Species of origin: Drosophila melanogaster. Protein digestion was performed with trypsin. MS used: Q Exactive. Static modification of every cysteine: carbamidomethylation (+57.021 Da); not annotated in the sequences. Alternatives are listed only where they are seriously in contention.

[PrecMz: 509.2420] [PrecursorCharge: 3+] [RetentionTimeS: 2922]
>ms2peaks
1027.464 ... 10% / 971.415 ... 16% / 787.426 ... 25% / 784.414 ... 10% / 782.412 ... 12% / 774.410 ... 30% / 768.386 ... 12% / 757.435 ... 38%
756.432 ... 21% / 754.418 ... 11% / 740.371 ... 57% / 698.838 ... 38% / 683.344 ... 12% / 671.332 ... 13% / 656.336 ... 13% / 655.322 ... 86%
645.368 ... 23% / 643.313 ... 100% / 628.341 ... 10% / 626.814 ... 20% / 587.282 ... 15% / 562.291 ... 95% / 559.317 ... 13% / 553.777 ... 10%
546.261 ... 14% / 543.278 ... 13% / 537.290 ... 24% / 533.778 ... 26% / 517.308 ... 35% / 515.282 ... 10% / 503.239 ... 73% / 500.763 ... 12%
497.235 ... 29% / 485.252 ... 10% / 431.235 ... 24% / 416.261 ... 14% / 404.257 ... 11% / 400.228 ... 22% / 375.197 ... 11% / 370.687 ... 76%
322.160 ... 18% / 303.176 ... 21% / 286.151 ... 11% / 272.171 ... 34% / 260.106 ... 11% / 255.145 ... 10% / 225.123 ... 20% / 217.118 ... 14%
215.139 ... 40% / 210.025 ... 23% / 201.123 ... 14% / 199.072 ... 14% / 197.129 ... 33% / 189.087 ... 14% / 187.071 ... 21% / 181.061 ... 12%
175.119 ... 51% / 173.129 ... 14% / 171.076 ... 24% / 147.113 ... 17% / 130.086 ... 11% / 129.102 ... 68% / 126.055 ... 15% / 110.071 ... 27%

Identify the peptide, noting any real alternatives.
  ESGEGPRFEHQPR (99%)

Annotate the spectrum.
562.291 is y9++, 655.322 is y11++, 503.239 is precursor-H2O+++, 175.119 is y1+, 698.838 is y12++, 272.171 is y2+, 110.071 is imm H, 533.778 is y8++, 537.290 is y4+, 400.228 is y3+, 626.814 is y10++, 971.415 is b9-H2O+, 199.072 is b2-H2O+, 189.087 is a2+, 255.145 is y2-NH3+, 553.777 is y9-NH3++, 485.252 is y7++

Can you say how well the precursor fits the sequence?
Calculation gives m/z 509.2429, hence an error of -1.8 ppm.

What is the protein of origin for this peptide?
IP13321p (Dmel\CG15784, Q9W4C1), residues 466 to 478.